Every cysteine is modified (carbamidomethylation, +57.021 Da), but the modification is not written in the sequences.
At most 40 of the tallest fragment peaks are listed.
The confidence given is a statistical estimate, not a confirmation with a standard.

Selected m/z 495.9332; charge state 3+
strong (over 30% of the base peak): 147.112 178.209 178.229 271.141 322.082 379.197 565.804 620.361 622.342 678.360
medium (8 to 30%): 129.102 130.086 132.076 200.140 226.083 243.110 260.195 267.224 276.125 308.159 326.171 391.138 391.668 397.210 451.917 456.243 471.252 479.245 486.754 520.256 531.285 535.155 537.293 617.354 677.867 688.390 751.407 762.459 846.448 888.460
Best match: NQLK[GG]HMSVSSIK - 0.99
Monoisotopic mass: 1484.7769 Da
Explained intensity: 31%
Source protein: Replication protein A 32 kDa subunit (RPA2, P15927)
Protein positions: 232-243
Species: Homo sapiens
Precursor neutral mass: 1484.778 Da
Peak assignments:
147.112  y1
260.195  y2
620.361  y6
751.407  y7
888.460  y8
565.804  y9++
622.342  y10++
243.110  b2
129.102  y1-H2O
130.086  y1-NH3
677.867  y11-NH3++
226.083  b2-NH3

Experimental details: The biological source of the sample is Homo sapiens. Sample conditions: strain: HEK293T; material: cells; genotype: mysterin RING finger mutant (H4014N) overexpression; extract: K-ε-GG ubiquitin remnant peptide enrichment. Enzyme: trypsin. Fragmentation by HCD; spectra measured on Orbitrap Fusion Lumos.